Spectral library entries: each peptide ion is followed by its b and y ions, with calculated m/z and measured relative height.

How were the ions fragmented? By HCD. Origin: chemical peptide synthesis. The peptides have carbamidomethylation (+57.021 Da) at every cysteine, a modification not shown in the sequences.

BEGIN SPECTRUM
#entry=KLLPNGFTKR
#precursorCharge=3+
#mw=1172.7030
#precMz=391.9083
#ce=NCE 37
# Product m/z,relative abundance,assignment
175.119,1000,y1
202.634,34,y3^2
242.186,49,b2
276.169,64,y4^2
303.214,246,y2
304.679,40,y5^2
355.270,219,b3
361.701,64,y6^2
404.262,708,y3
410.227,289,y7^2
452.323,92,b4
466.769,19,y8^2
551.330,189,y4
608.352,583,y5
623.388,43,b6
722.394,680,y6
819.447,477,y7
END SPECTRUM

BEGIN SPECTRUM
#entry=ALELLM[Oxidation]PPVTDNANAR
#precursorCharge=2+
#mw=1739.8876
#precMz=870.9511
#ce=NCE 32
# Product m/z,relative abundance,assignment
175.119,15,y1
185.128,119,b2
246.156,8,y2
314.171,209,b3
360.199,7,y3
427.255,183,b4
431.236,11,y4
479.241,41,y9^2
527.767,287,y10^2
540.339,79,b5
545.279,129,y5
601.285,35,y11^2
660.306,20,y6
687.375,44,b6
714.369,1,y13^2
761.354,52,y7
784.427,2,b7
860.422,13,y8
957.475,112,y9
1054.528,1000,y10
1201.563,128,y11
1314.647,37,y12
1427.731,6,y13
1556.774,2,y14
END SPECTRUM

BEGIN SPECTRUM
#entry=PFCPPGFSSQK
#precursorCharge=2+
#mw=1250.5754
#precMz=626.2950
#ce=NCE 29
# Product m/z,relative abundance,assignment
147.113,86,y1
245.128,509,b2
275.171,16,y2
362.203,25,y3
375.693,56,y7^2
405.159,683,b3
424.219,145,y8^2
449.235,34,y4
502.212,17,b4
504.234,239,y9^2
577.769,18,y10^2
596.304,24,y5
653.325,67,y6
656.286,37,b6
750.378,194,y7
803.354,38,b7
847.431,1000,y8
1007.461,321,y9
1154.530,61,y10
END SPECTRUM

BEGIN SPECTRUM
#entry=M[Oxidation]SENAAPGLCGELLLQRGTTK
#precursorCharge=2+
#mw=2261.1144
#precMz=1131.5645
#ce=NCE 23
# Product m/z,relative abundance,assignment
364.117,34,b3
406.230,38,y4
478.160,62,b4
549.197,232,b5
620.234,472,b6
690.389,51,y6
803.473,89,y7
821.951,568,y15^2
857.469,224,y16^2
887.393,44,b9
892.988,88,y17^2
916.557,53,y8
950.009,309,y18^2
1007.988,83,b19^2
1014.531,141,y19^2
1029.641,110,y9
1058.512,171,b20^2
1215.706,85,y11
1375.736,87,y12
1459.656,51,b14
1545.842,54,y14
1572.740,56,b15
1642.895,1000,y15
1713.932,139,y16
1856.899,44,b17
END SPECTRUM

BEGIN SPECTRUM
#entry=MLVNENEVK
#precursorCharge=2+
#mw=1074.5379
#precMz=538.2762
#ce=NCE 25
# Product m/z,relative abundance,assignment
147.113,97,y1
245.132,600,b2
246.181,43,y2
344.200,76,b3
416.214,73,y7^2
472.756,57,y8^2
489.267,50,y4
618.309,78,y5
732.352,443,y6
830.371,16,b7
831.421,1000,y7
929.440,15,b8
944.505,198,y8
END SPECTRUM